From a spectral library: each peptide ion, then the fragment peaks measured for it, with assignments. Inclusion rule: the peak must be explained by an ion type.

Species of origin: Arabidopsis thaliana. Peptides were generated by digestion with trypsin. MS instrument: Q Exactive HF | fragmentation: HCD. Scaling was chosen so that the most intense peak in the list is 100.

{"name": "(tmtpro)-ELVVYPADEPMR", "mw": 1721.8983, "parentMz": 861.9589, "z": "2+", "mz_values": [136.076,175.119,305.214,386.185,403.212,434.255,514.245,532.254,547.338,646.411,745.480,815.377,908.547,978.442,1548.781], "intensity_values": [17,34,15,18,77,33,14,100,27,43,36,23,19,15,16], "label": ["immonium Y","y1","intact tag","y3-17","y3","b1","y4-18","y4","b2","b3","b4","y7","b5","y8","b11"]}
Probability: 99%

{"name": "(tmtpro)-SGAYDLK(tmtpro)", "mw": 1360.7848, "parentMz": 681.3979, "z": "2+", "mz_values": [136.076,305.214,364.252,392.246,449.268,451.320,492.311,520.305,564.404,655.374,679.431,683.368,798.395,842.495,911.478,970.555], "intensity_values": [9,38,8,28,17,66,15,36,71,10,23,23,100,15,22,11], "label": ["immonium Y","intact tag","a1","b1","b2","y1","a3","b3","y2","a4","y3","b4","b5","y4","b6","y6"]}
Probability: 99%